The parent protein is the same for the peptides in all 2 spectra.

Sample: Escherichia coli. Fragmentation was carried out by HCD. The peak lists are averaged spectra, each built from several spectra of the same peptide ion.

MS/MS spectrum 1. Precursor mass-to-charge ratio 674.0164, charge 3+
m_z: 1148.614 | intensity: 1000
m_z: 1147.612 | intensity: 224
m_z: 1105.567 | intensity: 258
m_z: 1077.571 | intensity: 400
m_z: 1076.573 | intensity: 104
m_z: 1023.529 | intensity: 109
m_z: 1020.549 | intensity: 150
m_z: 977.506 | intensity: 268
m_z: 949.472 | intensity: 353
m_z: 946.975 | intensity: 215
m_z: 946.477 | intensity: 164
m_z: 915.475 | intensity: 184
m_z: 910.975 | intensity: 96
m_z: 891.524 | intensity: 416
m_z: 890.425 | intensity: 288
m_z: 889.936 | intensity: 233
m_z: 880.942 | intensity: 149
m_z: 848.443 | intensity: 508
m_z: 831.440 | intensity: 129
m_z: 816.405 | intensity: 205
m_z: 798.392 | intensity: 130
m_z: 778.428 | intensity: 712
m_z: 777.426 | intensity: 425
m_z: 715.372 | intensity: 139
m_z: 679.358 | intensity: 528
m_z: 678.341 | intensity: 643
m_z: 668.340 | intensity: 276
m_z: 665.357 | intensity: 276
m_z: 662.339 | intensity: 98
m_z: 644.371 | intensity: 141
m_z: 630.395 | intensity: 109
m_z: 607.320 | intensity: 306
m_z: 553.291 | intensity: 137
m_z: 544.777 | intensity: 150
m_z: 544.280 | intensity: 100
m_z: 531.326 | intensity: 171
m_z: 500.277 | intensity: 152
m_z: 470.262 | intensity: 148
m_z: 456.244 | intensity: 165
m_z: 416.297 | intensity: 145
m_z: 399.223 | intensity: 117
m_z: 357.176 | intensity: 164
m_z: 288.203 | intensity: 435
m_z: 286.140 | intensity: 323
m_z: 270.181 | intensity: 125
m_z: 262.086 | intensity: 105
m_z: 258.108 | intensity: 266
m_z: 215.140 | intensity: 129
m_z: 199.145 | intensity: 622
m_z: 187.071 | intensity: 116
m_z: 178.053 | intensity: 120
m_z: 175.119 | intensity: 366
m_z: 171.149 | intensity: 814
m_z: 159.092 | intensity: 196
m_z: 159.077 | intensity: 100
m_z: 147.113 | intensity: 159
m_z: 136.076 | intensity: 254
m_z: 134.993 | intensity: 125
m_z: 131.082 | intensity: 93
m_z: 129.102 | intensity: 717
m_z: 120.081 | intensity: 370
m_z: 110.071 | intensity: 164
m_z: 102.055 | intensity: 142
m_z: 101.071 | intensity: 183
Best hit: KLNTEETVQEWV[+31.9898]DKIR
Confidence: secure, 99%
Peaks accounted for: y_1 = 175.119, y_2 = 288.203, y_3 = 416.297, y_4 = 531.326, y_7 = 977.506, y_8 = 1105.567, y_8++ = 553.291, y_14++ = 889.936, y_15++ = 946.477, b_6 = 715.372, b_7 = 816.405, b_8 = 915.475, y_5-H2O = 644.371, y_6-NH3 = 831.440, y_8-H2O++ = 544.280, y_8-NH3++ = 544.777, y_14-H2O++ = 880.942, b_7-H2O = 798.392, precursor-NH3+++ = 668.340, int VQE = 357.176, Q immonium = 101.071, E immonium = 102.055, W immonium = 159.092, y_14++ isotope = 890.425, y_15++ isotope = 946.975

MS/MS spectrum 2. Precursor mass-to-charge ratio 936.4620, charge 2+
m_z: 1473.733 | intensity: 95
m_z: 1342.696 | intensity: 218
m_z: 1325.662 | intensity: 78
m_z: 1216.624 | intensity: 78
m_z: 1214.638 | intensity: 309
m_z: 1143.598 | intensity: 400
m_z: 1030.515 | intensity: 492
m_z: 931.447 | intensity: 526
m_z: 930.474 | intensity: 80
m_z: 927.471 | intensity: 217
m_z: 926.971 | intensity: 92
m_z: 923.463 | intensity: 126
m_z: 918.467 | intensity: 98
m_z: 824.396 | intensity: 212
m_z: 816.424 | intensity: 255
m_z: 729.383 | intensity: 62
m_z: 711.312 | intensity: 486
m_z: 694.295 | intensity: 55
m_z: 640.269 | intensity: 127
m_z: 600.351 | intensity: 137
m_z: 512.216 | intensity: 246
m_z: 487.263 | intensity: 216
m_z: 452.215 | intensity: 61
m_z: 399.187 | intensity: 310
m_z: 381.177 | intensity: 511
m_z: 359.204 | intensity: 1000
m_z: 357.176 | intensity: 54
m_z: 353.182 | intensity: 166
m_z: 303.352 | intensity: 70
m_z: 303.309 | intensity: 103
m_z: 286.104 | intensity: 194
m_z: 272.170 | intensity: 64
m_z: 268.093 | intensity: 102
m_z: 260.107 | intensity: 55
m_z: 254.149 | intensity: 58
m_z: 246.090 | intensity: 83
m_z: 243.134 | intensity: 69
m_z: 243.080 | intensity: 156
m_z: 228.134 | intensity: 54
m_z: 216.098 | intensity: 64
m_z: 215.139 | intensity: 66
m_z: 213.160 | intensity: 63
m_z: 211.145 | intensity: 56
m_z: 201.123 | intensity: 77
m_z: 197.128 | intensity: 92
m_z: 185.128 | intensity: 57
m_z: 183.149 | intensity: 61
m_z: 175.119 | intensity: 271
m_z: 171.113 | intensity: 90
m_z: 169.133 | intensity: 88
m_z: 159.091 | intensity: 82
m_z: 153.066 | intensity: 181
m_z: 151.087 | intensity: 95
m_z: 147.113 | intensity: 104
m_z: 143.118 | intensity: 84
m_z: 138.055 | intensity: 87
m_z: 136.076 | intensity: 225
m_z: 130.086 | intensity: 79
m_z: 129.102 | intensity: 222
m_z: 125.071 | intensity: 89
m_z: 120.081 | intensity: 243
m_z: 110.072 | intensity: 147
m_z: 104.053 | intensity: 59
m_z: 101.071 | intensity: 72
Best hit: [+42.0106]-GADLMQALVDSELQPSR
Confidence: secure, 99%
Peaks accounted for: y_1 = 175.119, y_3 = 359.204, y_4 = 487.263, y_5 = 600.351, y_6 = 729.383, y_7 = 816.424, y_8 = 931.447, y_9 = 1030.515, y_10 = 1143.598, y_11 = 1214.638, y_12 = 1342.696, y_13 = 1473.733, b_3 = 286.104, b_4 = 399.187, y_12-NH3 = 1325.662, b_2-H2O = 153.066, b_3-H2O = 268.093, b_4-H2O = 381.177, b_5-H2O = 512.216, b_6-H2O = 640.269, b_7-H2O = 711.312, b_8-H2O = 824.396, b_9-H2O = 923.463, int AL = 185.128, int LV = 213.160, int EL-CO = 215.139, int EL = 243.134, int MQ = 260.107, Q immonium = 101.071, M immonium = 104.053

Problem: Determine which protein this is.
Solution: Tyrosine--tRNA ligase (tyrS, P0AGJ9).

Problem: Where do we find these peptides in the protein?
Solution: KLNTEETVQEWVDKIR (90-105), GADLMQALVDSELQPSR (356-372).

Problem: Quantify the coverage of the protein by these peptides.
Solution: The peptides include 33 of the 424 residues of the protein (8%).